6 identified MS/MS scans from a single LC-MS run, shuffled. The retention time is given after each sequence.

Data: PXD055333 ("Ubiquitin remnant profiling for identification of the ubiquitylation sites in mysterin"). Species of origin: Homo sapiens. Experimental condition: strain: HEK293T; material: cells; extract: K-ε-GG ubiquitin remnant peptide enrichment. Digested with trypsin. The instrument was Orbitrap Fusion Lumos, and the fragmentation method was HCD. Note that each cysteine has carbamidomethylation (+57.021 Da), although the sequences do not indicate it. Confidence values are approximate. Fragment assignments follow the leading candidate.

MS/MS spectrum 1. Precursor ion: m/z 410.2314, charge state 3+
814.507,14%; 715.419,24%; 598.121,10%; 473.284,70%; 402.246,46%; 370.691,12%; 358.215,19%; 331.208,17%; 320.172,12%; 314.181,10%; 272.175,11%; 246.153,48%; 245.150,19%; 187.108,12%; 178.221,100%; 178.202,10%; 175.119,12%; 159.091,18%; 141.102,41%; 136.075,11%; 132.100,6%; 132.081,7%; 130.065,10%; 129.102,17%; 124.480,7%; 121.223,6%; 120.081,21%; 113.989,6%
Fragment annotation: 175.119 y1+ +R, 331.208 y3+ +GV, 402.246 y4+ +A, 473.284 y5+ +A, 715.419 y6+ +K[+114.0429], 358.215 y6++, 314.181 y3-NH3+, 272.175 a2+, 159.091 immonium W
Peptide: IWDVK[+114.0429]AAGVR
Match probability: 99%
RT (min): 53.1

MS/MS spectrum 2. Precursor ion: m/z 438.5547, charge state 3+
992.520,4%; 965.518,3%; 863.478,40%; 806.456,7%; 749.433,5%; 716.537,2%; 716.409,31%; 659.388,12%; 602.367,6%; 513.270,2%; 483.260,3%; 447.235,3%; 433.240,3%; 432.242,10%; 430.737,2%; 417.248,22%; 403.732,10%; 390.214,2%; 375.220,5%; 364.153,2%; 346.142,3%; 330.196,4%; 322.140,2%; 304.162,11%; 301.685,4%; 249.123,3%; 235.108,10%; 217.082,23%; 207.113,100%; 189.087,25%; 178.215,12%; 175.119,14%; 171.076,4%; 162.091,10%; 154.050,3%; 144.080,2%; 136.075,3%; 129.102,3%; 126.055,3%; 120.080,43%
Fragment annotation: 175.119 y1+ +R, 304.162 y2+ +E, 417.248 y3+ +L, 659.388 y4+ +K[+114.0429], 330.196 y4++, 716.409 y5+ +G, 863.478 y6+ +F, 432.242 y6++, 992.520 y7+ +E, 235.108 b2+ +SF, 322.140 b3+ +S, 207.113 a2+, 189.087 SE-CO internal, 217.082 SE internal, 346.142 FSE-H2O internal, 364.153 FSE internal, 447.235 FGK[+114.0429] internal, 120.080 immonium F
Peptide: SFSEFGK[+114.0429]LER
Match probability: 99%
RT (min): 55.2

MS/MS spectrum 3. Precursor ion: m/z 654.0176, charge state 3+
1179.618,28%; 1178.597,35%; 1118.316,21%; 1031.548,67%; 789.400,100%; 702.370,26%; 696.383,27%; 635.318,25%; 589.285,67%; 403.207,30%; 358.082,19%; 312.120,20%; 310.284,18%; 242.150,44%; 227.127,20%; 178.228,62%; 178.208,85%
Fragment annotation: 403.207 y3+ +NNR, 589.285 y4+ +W, 702.370 y5+ +I, 789.400 y6+ +S, 1031.548 y7+ +K[+114.0429], 1178.597 y8+ +F, 242.150 b2+ +LQ
Peptide: LQEALNLFK[+114.0429]SIWNNR
Match probability: 99%
RT (min): 91.7

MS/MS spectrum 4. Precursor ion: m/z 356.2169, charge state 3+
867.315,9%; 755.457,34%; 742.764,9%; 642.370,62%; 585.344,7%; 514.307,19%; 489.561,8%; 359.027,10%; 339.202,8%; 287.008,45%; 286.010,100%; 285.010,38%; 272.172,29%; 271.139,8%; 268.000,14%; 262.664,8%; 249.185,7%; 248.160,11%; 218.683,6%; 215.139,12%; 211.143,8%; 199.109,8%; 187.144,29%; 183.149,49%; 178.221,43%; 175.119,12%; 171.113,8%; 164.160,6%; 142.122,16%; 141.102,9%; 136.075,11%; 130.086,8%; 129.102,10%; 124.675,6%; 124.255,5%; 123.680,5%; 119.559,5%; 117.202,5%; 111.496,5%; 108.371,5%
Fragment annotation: 175.119 y1+ +R, 272.172 y2+ +P, 514.307 y3+ +K[+114.0429], 642.370 y4+ +Q, 755.457 y5+ +I, 215.139 b2+ +IT, 187.144 a2+, 339.202 PIQ internal
Peptide: ITPIQK[+114.0429]PR
Match probability: 99%
RT (min): 39.5

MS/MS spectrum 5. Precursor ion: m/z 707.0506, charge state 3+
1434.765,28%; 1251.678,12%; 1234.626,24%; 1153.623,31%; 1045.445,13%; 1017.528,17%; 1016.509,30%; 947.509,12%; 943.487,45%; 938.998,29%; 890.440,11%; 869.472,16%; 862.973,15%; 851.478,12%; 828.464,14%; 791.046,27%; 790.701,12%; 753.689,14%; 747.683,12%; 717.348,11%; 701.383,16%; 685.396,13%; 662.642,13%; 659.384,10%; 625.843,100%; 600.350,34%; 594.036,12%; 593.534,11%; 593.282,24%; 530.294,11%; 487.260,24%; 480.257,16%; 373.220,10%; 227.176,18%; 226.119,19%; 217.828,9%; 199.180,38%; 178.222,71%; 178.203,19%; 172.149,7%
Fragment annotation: 373.220 y3+ +TPR, 487.260 y4+ +N, 600.350 y5+ +I, 828.464 y7+ +EV, 943.487 y8+ +D, 1153.623 y10+ +PI, 625.843 y11++ +P, 1434.765 y13+ +PS, 227.176 b2+ +LL, 685.396 b5+ +SK[+114.0429]E, 869.472 b7+ +PS, 851.478 b7-H2O+, 199.180 a2+, 701.383 p-NH3+++
Peptide: LLSK[+114.0429]EPSPPIDEVINTPR
Match probability: 99%
RT (min): 69.3

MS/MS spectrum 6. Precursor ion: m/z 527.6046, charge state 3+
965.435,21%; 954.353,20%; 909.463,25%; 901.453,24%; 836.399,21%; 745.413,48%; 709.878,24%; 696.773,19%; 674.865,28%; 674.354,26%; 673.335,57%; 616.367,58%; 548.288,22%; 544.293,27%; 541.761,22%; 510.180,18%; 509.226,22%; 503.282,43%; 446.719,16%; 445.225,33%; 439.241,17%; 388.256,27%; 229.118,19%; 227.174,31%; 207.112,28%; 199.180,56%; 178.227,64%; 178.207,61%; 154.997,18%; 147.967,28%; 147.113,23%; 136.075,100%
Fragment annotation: 147.113 y1+ +K, 388.256 y3+ +LQ, 503.282 y4+ +D, 616.367 y5+ +I, 745.413 y6+ +E, 445.225 b3+ +K[+114.0429]AM, 544.293 b4+ +V, 673.335 b5+ +E, 836.399 b6+ +Y, 965.435 b7+ +E, 229.118 VE internal, 136.075 immonium Y
Peptide: K[+114.0429]AMVEYEIDLQK
Match probability: 99%
RT (min): 60.5